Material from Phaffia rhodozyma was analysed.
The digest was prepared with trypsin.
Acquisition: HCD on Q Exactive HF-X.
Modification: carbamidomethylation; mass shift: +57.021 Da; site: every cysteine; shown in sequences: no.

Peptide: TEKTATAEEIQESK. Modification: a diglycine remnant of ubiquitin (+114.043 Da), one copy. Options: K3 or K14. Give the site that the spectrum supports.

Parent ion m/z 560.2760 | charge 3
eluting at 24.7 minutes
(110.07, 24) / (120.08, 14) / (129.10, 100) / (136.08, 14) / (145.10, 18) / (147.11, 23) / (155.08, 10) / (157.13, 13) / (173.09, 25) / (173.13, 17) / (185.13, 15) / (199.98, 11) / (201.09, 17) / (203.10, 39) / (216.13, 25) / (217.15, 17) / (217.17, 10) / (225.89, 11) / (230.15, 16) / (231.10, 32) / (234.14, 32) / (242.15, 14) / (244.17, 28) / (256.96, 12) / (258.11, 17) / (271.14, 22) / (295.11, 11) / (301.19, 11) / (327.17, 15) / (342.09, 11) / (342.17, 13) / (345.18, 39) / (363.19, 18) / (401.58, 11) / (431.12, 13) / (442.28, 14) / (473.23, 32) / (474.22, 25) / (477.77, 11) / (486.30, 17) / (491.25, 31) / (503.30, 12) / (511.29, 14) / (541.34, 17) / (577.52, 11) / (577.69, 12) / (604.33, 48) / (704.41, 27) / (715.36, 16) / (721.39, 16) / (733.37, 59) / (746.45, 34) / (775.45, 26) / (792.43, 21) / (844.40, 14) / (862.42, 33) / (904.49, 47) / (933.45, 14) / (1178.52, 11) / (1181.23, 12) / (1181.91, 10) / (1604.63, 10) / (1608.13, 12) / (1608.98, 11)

Checked against y5 at 604.33, y6 at 733.37 and y7 at 862.42: K3 fits, no fit for K14. TEK[+114.0429]TATAEEIQESK, with K3 as the site.

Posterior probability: 0.99
Identified fragments: y1-H2O at 129.10; y6 at 733.37; y5 at 604.33; y3-H2O at 345.18; a2 at 203.10; y7 at 862.42; y2 at 234.14; b2 at 231.10; b3 at 473.23; y4 at 491.25; y2-H2O at 216.13; y4-NH3 at 474.22; y3-H2O 2+ at 173.09; y1 at 147.11; y3 at 363.19; y6-H2O at 715.36; y8 at 933.45; y7-H2O at 844.40